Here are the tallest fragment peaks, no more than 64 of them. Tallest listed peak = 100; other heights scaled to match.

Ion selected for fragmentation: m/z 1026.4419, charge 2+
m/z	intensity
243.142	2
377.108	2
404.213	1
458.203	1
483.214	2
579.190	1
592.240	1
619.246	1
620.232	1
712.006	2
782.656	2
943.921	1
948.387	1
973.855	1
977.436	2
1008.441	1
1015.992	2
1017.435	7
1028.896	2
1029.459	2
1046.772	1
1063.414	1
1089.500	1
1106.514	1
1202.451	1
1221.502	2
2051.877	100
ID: SKSEC[Carbamidomethyl]SNIAENPVC[Carbamidomethyl]ADDR [tentative]
Observed mass: 2050.869 Da
Peak assignments: 458.20 -> y4-H2O+, 592.24 -> b5+, 977.44 -> b9+, 1017.44 -> parent-H2O++, 2051.88 -> parent+

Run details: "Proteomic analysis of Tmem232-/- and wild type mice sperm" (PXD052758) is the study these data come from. The sample was obtained from Mus musculus. Recorded for this sample: material: sperm from caudal epididymis; time: 8 weeks old; multiplexed genotypes: Tmem232 knockout and wild type. Proteins were proteolysed with trypsin. MS instrument: timsTOF Pro. Note that fragments of known charge are reported as if singly charged.